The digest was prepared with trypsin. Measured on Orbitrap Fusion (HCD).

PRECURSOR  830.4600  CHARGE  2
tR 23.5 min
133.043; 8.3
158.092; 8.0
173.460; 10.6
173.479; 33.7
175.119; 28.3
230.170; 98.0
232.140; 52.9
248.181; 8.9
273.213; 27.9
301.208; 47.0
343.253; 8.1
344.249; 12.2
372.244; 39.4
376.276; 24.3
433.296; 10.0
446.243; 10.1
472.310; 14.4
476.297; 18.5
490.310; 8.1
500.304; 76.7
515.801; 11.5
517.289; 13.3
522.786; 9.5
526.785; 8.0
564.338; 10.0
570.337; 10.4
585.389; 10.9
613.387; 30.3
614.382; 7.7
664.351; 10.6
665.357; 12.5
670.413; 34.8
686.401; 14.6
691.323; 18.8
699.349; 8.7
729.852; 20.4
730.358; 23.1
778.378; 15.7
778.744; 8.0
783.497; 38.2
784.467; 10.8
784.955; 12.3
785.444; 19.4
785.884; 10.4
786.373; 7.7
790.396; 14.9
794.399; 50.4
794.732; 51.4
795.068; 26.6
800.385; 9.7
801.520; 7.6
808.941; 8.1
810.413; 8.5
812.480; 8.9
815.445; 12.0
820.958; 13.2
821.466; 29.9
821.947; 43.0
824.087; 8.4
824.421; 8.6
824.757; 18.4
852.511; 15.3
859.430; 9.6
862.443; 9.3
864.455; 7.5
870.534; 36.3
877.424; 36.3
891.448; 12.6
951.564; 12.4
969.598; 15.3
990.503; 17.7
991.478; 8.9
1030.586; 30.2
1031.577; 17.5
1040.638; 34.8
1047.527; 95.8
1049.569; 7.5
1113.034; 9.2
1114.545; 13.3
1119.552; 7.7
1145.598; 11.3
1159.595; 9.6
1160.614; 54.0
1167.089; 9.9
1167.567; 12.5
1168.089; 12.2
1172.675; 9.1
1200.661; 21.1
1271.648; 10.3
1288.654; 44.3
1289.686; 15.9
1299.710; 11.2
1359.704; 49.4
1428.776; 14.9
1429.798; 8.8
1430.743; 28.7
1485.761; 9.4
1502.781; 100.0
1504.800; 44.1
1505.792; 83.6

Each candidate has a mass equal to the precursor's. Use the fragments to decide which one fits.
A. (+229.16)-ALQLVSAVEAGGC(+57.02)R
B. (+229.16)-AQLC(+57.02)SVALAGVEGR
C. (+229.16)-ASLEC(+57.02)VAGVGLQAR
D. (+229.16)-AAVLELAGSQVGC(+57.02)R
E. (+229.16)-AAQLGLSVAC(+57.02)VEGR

Pick E, (+229.16)-AAQLGLSVAC(+57.02)VEGR. Number of matched b and y ions: 3 for A, 7 for B, 5 for C, 5 for D and 22 for E.

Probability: 0.99
Marked peaks: 175.12 [y1] | 232.14 [y2] | 691.32 [y6] | 790.40 [y7] | 877.42 [y8] | 990.50 [y9] | 1047.53 [y10] | 1160.61 [y11] | 1288.65 [y12] | 1359.70 [y13] | 301.21 [b1] | 372.24 [b2] | 500.30 [b3] | 613.39 [b4] | 670.41 [b5] | 783.50 [b6] | 870.53 [b7] | 969.60 [b8] | 1040.64 [b9] | 1200.66 [b10] | 1299.71 [b11] | 1428.78 [b12] | 158.09 [y1-NH3] | 1271.65 [y12-NH3] | 852.51 [b7-H2O] | 273.21 [a1] | 344.25 [a2] | 472.31 [a3] | 585.39 [a4] | 1172.68 [a10] | 821.47 [precursor-H2O²⁺] | 821.95 [precursor-NH3²⁺] | 133.04 [imm(C(cam))] | 230.17 [whole tag]